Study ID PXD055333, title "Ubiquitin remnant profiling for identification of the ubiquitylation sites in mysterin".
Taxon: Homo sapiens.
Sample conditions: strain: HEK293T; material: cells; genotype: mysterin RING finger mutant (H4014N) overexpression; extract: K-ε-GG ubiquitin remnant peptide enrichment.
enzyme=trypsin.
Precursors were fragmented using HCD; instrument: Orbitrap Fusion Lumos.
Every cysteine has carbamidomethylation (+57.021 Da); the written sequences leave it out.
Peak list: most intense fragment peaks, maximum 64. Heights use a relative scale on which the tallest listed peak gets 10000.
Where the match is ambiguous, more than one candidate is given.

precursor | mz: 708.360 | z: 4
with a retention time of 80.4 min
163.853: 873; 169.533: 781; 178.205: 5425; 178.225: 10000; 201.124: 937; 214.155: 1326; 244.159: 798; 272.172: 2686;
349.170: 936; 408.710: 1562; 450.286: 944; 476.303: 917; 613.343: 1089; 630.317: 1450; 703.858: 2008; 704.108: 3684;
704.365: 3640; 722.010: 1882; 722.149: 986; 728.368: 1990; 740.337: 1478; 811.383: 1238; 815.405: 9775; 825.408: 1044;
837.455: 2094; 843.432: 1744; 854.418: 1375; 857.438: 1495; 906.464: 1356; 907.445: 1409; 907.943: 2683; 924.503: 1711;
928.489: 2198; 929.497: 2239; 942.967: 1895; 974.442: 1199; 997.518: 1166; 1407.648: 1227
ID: QLALK[+114.0429]AFTHTAQYDEAISDYFRK - 60%; none of these - 40%
Observed mass: 2829.411 Da
Fragment assignments:
- 450.29: y3
- 613.34: y4
- 728.37: y5
- 815.41: y6
- 928.49: y7
- 630.32: y20++++
- 704.37: b12-NH3++
- 843.43: b14-NH3++
- 907.45: b15-H2O++
- 907.94: b15-NH3++
- 942.97: b16-H2O++
- 214.16: a2
- 703.86: prec-H2O++++
- 704.11: prec-NH3++++
- 201.12: int. IS
- 929.50: y7 iso1